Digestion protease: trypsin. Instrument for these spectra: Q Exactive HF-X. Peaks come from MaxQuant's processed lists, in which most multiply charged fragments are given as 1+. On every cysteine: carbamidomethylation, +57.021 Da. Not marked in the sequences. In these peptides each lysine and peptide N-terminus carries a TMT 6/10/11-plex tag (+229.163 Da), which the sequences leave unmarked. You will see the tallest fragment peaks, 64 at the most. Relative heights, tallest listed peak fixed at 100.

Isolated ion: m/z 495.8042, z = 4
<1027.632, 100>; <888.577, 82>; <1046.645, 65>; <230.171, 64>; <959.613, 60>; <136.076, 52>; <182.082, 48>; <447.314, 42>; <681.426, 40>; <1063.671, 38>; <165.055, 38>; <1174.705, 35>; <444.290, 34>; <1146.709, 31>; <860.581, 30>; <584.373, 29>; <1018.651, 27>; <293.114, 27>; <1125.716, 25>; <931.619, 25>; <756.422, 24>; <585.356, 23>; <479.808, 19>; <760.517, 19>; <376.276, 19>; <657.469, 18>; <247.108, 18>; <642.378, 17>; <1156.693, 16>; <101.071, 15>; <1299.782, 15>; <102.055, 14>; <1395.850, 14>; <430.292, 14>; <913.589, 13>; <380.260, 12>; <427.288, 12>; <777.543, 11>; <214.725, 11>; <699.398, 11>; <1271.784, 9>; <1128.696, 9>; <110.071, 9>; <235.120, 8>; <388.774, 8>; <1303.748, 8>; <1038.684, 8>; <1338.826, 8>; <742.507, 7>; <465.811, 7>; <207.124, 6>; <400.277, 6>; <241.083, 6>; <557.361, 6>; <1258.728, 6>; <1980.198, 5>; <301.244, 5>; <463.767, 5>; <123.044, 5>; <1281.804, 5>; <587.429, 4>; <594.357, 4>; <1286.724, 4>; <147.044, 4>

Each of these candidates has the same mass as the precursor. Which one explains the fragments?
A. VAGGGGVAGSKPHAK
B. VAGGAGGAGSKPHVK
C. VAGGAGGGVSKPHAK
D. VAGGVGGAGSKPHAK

C, sequence VAGGAGGGVSKPHAK. b and y ions with a match: 8 for A, 8 for B, 15 for C and 8 for D.

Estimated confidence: firm
Labelled peaks:
230.171 whole tag
447.314 y2+
681.426 y4+
584.373 y3+
1125.716 y6+
756.422 b8+
585.356 b5+
376.276 y1+
642.378 b6+
1299.782 b11+
1395.850 y10+
699.398 b7+
1271.784 a11+
110.071 H immonium
1038.684 y5+
1338.826 y9+
400.277 b2+
557.361 a5+
1980.198 p+
301.244 a1+
1281.804 y8+